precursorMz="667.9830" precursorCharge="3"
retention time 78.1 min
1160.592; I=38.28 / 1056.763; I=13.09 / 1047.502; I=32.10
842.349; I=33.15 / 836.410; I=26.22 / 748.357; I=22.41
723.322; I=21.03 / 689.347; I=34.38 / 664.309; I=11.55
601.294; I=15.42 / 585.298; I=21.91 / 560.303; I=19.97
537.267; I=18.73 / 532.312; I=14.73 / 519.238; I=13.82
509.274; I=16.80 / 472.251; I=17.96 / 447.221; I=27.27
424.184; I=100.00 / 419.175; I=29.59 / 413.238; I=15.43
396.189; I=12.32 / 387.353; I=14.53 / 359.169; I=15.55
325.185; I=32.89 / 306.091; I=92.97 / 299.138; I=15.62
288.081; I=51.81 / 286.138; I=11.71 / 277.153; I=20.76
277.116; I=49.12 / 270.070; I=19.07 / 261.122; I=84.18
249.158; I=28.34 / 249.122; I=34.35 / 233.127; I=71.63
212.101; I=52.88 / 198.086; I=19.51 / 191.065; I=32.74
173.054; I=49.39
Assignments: 191.07: y2, 306.09: y3, 419.18: y4, 842.35: y7, 277.12: b2, 447.22: b4, 560.30: b5, 689.35: b6, 836.41: b7, 1047.50: b9, 1160.59: b10, 173.05: y2-H2O, 288.08: y3-H2O, 249.12: a2, 532.31: a5, 212.10: int. PN, 233.13: int. PY-CO, 249.16: int. YI-CO, 261.12: int. PY, 277.15: int. YI, 286.14: int. IDG, 325.19: int. PNL, 359.17: int. FPN, 413.24: int. ELGL, 424.18: int. PYY, 472.25: int. FPNL, 537.27: int. LPYY, 585.30: int. PNLPY, 748.36: int. PNLPYY
What it could be:
* FELGLEFPNLPYYIDGD	secure
Mods: none
Formula: C96H132N18O29
Calculated mass: 2000.9408 Da
Share of listed intensity explained: 86%
Source protein: Glutathione S-transferase class-mu 26 kDa isozyme (P08515)
Location: 46-62
Residues whose order the peaks leave open: F1-E2, L3-G4, P8-N9, P11-Y13, G16-D17

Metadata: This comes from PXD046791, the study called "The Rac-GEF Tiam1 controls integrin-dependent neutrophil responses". The material is from Mus musculus. The study asks how the Rac-GEF Tiam1 controls neutrophil adhesion, migration and effector responses. Proteins binding nucleotide-free GST-Rac1-G15A were pulled down from fMLP-stimulated wild type and Tiam1 knockout mouse neutrophils and identified by mass spectrometry. GST-Rac1-G15A pull-down on glutathione beads from fMLP-treated neutrophils; short SDS-PAGE, in-gel trypsin digestion, high-pH reversed-phase fractionation into four fractions (Oasis HLB tips); nanoLC-MS/MS on Orbitrap with FAIMS-Pro. The sample: material: neutrophils; treatment: fMLP; bait GST-Rac1-G15A; extract: GST-Rac1-G15A pull-down, high-pH reversed-phase fractions. Protease: trypsin. Recorded with HCD fragmentation (instrument: Orbitrap Fusion Lumos).